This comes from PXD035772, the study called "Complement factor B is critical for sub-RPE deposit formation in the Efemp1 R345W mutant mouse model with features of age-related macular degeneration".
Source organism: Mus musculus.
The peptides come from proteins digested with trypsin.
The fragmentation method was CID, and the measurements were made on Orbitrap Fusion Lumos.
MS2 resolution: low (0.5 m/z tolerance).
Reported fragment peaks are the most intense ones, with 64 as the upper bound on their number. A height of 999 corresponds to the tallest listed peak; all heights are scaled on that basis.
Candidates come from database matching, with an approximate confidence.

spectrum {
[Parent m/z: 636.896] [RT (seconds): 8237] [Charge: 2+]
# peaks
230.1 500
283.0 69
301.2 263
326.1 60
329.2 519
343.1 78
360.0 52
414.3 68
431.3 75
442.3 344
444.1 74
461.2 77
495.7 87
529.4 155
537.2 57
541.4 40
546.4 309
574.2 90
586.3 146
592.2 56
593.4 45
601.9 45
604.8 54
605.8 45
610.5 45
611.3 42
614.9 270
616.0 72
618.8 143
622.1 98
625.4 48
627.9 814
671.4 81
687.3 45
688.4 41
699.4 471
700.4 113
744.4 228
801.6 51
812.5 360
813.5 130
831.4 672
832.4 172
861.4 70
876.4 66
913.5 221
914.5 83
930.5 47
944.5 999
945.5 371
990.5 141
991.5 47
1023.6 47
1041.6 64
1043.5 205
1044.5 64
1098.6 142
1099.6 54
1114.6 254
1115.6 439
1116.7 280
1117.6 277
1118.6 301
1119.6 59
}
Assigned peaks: y3 = 360.0, y4 = 461.2, y5 = 574.2, y6 = 687.3, y7 = 744.4, y8 = 831.4, y9 = 944.5, b1 = 329.2, b2 = 442.3, b3 = 529.4, b4 = 586.3, b5 = 699.4, b6 = 812.5, b7 = 913.5, b8 = 1041.6, b9 = 1098.6, y3-NH3 = 343.1, y4-NH3 = 444.1, b8-H2O = 1023.6, a1 = 301.2, a2 = 414.3, a5 = 671.4, parent-H2O++ = 627.9, b5 iso1 = 700.4, b6 iso1 = 813.5, y8 iso1 = 832.4, b7 iso1 = 914.5, y9 iso1 = 945.5, b9 iso1 = 1099.6
Assignment: [+229.1629]-VISGILTQGR 99%
Mods: a TMT 6/10/11-plex tag on the N-terminus; Molecular formula: C53[13C]4H102N15[15N]O16; Theoretical neutral mass: 1271.7764 Da; Protein match: Retinoschisin (Rs1, Q9Z1L4); Protein positions: 132-141; Measured neutral mass: 1271.777 Da